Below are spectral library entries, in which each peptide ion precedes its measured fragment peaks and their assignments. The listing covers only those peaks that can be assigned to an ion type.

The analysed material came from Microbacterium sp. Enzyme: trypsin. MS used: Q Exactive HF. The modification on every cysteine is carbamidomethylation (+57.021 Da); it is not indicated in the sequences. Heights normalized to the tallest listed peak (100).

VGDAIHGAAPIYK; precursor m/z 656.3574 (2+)
BEGIN PEAKS
* (110.071,53) "imm(H)"
* (129.102,70) "a_2"
* (130.086,53) "y_1-NH3"
* (136.076,100) "imm(Y)"
* (147.113,73) "y_1"
* (244.092,9) "internal GDA"
* (272.124,37) "b_3"
* (310.176,84) "y_2"
* (315.166,13) "a_4"
* (337.161,7) "internal HGAA"
* (343.161,42) "b_4"
* (374.208,7) "internal PIY"
* (520.316,38) "y_4"
* (565.308,11) "a_6"
* (591.350,8) "y_5"
* (593.305,24) "b_6"
* (719.406,75) "y_7"
* (721.364,7) "b_8"
* (792.397,63) "b_9"
* (856.471,69) "y_8"
* (1002.543,40) "b_11"
* (1165.601,9) "b_12"
END PEAKS
P(correct): 99%

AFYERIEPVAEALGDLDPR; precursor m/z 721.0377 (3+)
BEGIN PEAKS
* (157.134,6) "internal AL-CO"
* (169.133,8) "internal PV-CO"
* (171.113,11) "internal VA"
* (175.119,20) "y_1"
* (185.128,6) "internal AL"
* (191.118,10) "a_2"
* (197.129,9) "internal PV"
* (201.087,12) "internal AE"
* (219.113,4) "b_2"
* (255.145,3) "y_2-NH3"
* (268.166,6) "internal PVA"
* (272.123,3) "internal AEA"
* (272.172,100) "y_2"
* (397.207,2) "internal EPVA"
* (500.286,3) "y_4"
* (615.310,2) "y_5"
* (672.334,18) "y_6"
* (785.418,7) "y_7"
* (856.455,2) "y_8"
* (909.445,15) "b_7"
* (1105.565,7) "b_9"
* (1176.614,7) "b_10"
* (1376.695,2) "b_12"
END PEAKS
P(correct): 99%